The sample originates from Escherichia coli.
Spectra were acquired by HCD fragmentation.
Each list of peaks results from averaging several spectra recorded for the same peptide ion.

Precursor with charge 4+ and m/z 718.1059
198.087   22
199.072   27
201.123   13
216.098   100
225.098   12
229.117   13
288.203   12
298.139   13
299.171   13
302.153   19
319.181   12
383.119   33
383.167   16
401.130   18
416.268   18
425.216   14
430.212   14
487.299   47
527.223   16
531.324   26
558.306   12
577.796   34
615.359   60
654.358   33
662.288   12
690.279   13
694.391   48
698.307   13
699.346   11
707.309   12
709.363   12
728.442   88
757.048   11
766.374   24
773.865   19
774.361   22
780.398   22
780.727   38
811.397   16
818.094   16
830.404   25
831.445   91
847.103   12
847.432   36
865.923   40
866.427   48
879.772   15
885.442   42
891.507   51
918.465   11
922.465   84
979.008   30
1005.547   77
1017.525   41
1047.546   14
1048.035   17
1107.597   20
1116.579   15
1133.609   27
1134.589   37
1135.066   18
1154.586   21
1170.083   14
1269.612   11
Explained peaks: y5 at 531.324 | y6 at 694.391 | y7 at 831.445 | y8 at 1017.525 | y9 at 1154.586 | y9^2 at 577.796 | y10 at 1269.612 | y12^2 at 773.865 | y13^2 at 830.404 | y14^2 at 865.923 | y15^2 at 922.465 | y16^2 at 979.008 | y17^2 at 1047.546 | y20^3 at 780.398 | y21^3 at 818.094 | y22^3 at 847.103 | y23^3 at 885.442 | b2 at 216.098 | b2-H2O at 198.087 | b2-NH3 at 199.072 | b4-NH3 at 401.130 | int. SI at 201.123 | int. SH at 225.098 | int. ALN at 299.171 | int. ASSH at 383.167 | int. SSHI at 425.216 | y12^2 iso1 at 774.361 | y20^3 iso1 at 780.727 | y22^3 iso1 at 847.432 | y14^2 iso1 at 866.427 | y17^2 iso1 at 1048.035
Assignment: TNN(+0.98)SIASSHILALNYDHWHYSVVAR - 95%
Mods: deamidation on N3
Calculated monoisotopic mass: 2868.3943 Da
Explained intensity: 55%
Order taken from the database: T1-N2, A6-S8, N14-Y15, S21-R25